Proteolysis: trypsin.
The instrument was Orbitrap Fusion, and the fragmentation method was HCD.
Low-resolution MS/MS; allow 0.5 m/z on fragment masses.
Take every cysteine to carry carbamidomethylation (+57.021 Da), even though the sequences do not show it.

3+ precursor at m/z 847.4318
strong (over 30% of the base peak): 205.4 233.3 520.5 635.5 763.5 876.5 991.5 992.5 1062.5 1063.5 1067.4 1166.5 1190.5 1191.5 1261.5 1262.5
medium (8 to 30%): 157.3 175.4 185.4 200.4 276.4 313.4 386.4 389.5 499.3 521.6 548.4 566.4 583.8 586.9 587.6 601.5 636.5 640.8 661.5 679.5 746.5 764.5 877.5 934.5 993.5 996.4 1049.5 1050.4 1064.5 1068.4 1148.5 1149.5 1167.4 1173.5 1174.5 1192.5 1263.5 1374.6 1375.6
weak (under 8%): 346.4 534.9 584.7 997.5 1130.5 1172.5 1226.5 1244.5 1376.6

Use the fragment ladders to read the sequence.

The precursor m/z of 847.4318 at charge 3+ translates to a neutral mass of 2539.274 Da.

y ions read from the C-terminal end; the starting point is water plus a proton (19.018):
y2 276.4: +257.4 = a mass that would fit A + W, or C(+57.02) + P, or E + K/Q, or R + T
y3 389.5: +113.1 = L/I
y4 520.5: +131.0 = M
y5 635.5: +115.0 = D
y6 763.5: +128.0 = K/Q
y7 876.5: +113.0 = L/I
y8 991.5: +115.0 = D
y9 1062.5: +71.0 = A
y10 1190.5: +128.0 = K/Q
y11 1261.5: +71.0 = A
y12 1374.6: +113.1 = L/I
MH+ exceeds the last y ion by 1165.7, corresponding to a gap that this step does not resolve

b series | from N-terminus | start H+ (1.007):
b2 233.3: +232.3 = a mass that would fit M + T
b3 346.4: +113.1 = L/I
b5 566.4: +220.0 = a mass that would fit G + Y
b6 679.5: +113.1 = L/I
b? 996.4: +316.9 = a mass that would fit M + W
b? 1067.4: +71.0 = A
b? 1166.5: +99.1 = V

What the steps support is <gap 232.3>L<gap 220.0>L<gap 316.9>AVLA(K/Q)ADL(K/Q)DML<gap 257.4>; they leave the rest open. Each L may be isoleucine.

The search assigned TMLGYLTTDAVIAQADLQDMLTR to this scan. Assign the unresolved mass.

232.3 = TM (calculated 232.088)
220.0 = GY (calculated 220.085)
316.9 = TTD (calculated 317.122)
257.4 = TR (calculated 257.149)
Whole peptide: calculated 2539.266 Da, measured 2539.274.

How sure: 99%
What each peak is: 233.3 [b2], 276.4 [y2], 346.4 [b3], 389.5 [y3], 520.5 [y4], 521.6 [y4 13C], 548.4 [b5-H2O], 566.4 [b5], 583.8 [b11++], 635.5 [y5], 636.5 [y5 13C], 640.8 [b12++], 679.5 [b6], 746.5 [y6-NH3], 763.5 [y6], 764.5 [y6 13C], 876.5 [y7], 877.5 [y7 13C], 991.5 [y8], 992.5 [y8 13C], 996.4 [b9], 997.5 [b9 13C], 1049.5 [b10-H2O], 1050.4 [b10-H2O 13C], 1062.5 [y9], 1063.5 [y9 13C], 1067.4 [b10], 1068.4 [b10 13C], 1166.5 [b11], 1167.4 [b11 13C], 1172.5 [y10-H2O], 1190.5 [y10], 1191.5 [y10 13C], 1261.5 [y11], 1262.5 [y11 13C], 1374.6 [y12], 1375.6 [y12 13C]